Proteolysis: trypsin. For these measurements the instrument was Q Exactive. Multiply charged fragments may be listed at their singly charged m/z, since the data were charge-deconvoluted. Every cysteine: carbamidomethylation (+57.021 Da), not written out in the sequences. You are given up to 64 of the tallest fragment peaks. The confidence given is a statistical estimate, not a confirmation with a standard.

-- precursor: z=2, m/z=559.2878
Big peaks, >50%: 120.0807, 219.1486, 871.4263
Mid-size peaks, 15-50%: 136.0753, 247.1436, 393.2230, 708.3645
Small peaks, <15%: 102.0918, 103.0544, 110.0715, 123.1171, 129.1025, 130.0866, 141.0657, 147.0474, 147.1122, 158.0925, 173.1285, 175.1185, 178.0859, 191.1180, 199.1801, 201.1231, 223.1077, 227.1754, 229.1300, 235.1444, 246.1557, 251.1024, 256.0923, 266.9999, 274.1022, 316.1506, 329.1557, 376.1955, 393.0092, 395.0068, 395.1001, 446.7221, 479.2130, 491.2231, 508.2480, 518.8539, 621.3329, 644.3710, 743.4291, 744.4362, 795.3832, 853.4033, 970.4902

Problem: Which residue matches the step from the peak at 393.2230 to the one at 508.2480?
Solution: A difference of 115.0250 is observed; it matches aspartate (D), residue mass 115.0269.

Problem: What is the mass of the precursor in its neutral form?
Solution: A neutral mass of 1116.561 Da follows from (m/z − 1.00728) × 2.

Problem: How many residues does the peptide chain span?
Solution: It has 9 residues.

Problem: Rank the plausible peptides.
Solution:
1) FVYSLDFAR: confident

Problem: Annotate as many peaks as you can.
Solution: 120.0807 (imm(F)) | 136.0753 (imm(Y)) | 158.0925 (y1-NH3) | 173.1285 (int SL-CO) | 175.1185 (y1) | 201.1231 (int SL) | 219.1486 (a2) | 223.1077 (int YS-CO) | 229.1300 (b2-H2O) | 246.1557 (y2) | 247.1436 (b2) | 251.1024 (int YS) | 316.1506 (int SLD) | 376.1955 (y3-NH3) | 393.2230 (y3) | 479.2130 (int YSLD) | 491.2231 (y4-NH3) | 508.2480 (y4) | 621.3329 (y5) | 708.3645 (y6) | 871.4263 (y7) | 970.4902 (y8)

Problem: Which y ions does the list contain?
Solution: y1, y2, y3, y4, y5, y6, y7 and y8.

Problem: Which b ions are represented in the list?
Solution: b2.